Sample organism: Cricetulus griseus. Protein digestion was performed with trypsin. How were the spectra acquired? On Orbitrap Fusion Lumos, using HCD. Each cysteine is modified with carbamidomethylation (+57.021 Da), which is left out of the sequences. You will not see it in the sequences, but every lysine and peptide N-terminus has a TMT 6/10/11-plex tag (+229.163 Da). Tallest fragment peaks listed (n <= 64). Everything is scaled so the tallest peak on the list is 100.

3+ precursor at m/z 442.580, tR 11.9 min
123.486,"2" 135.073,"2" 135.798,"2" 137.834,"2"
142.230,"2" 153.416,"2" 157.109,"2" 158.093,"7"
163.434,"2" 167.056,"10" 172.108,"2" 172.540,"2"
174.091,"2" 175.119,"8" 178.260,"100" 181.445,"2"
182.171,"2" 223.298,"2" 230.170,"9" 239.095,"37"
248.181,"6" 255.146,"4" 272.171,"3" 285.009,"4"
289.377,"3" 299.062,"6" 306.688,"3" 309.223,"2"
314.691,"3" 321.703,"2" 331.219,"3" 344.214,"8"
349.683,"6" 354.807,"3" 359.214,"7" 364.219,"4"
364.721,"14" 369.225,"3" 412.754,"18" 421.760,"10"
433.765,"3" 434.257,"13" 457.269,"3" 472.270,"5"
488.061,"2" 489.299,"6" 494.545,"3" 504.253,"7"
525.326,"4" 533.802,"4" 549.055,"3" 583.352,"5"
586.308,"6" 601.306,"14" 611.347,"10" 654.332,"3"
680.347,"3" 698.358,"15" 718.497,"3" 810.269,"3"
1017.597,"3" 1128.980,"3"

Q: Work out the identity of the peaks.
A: 157.109 y1-H2O, 158.093 y1-NH3, 175.119 y1, 230.170 tag ion, 314.691 b4^2, 344.214 b2, 349.683 y8^2, 472.270 b3, 504.253 y6, 601.306 y7, 611.347 b4-NH3, 680.347 y8-H2O, 698.358 y8

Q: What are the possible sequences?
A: {"GGQRPPGGGTGR": "confident, 99%"}

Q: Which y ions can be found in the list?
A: y1, y6, y7 and y8.

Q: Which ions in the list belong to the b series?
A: b2, b3 and b4.

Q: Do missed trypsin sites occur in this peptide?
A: No, none.

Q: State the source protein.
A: RNA-binding protein 34 (Rbm34, A0A9J7GYA2), residues 42 to 53; number of other genes with the same peptide: 2.